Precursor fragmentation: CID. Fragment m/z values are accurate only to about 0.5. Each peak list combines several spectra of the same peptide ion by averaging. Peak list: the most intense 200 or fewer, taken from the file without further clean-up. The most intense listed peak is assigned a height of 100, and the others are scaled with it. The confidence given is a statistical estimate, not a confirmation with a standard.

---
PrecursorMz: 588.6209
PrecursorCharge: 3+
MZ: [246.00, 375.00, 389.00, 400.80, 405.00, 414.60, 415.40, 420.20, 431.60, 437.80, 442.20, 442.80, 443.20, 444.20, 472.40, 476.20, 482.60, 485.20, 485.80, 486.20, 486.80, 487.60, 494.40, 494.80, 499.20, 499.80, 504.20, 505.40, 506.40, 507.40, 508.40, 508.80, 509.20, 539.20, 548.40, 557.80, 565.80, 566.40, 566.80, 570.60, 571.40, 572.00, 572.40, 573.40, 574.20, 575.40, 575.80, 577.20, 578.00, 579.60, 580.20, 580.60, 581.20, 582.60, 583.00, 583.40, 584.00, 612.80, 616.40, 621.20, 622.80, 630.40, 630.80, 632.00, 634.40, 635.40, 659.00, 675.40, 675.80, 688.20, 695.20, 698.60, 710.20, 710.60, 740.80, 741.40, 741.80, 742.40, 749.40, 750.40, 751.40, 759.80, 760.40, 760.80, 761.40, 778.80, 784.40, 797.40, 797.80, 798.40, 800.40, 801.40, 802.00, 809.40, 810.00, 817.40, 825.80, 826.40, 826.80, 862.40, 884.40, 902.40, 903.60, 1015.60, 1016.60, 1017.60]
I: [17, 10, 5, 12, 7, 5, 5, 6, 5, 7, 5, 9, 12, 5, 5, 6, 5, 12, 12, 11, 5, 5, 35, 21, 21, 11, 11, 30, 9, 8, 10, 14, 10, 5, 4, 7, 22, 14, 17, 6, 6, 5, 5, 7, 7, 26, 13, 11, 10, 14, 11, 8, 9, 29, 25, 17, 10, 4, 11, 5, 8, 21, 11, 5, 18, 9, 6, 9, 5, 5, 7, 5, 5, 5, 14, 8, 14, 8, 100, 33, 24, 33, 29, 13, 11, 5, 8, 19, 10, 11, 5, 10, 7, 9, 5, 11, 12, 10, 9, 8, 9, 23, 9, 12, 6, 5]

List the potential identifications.
LGLMRDDTIDEGSDVK (confident)

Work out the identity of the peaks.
{"415.40": "b(4)", "494.40": "y(13)^3", "505.40": "y(5)", "506.40": "y(5) isotope", "508.40": "b(9)^2", "565.80": "b(10)^2", "583.00": "parent-H2O^3", "616.40": "y(6)-H2O", "630.40": "b(11)^2", "634.40": "y(6)", "635.40": "y(6) isotope", "659.00": "b(12)^2", "675.40": "y(12)^2", "740.80": "y(13)^2", "749.40": "y(7)", "750.40": "y(7) isotope", "759.80": "b(14)^2", "784.40": "b(7)-NH3", "797.40": "y(14)^2", "801.40": "b(7)", "809.40": "b(15)^2", "862.40": "y(8)", "902.40": "b(8)", "903.60": "b(8) isotope", "1015.60": "b(9)", "1016.60": "b(9) isotope"}

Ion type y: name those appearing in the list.
y5, y6, y7, y8, y12, y13 and y14.

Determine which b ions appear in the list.
b4, b7, b8, b9, b10, b11, b12, b14 and b15.

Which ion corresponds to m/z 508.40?
At m/z 508.40: b(9)^2, corresponding to the first 9 residues (LGLMRDDTI), charge 2+.

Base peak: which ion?
m/z 749.40: y(7), the last 7 residues (DEGSDVK), charge 1+.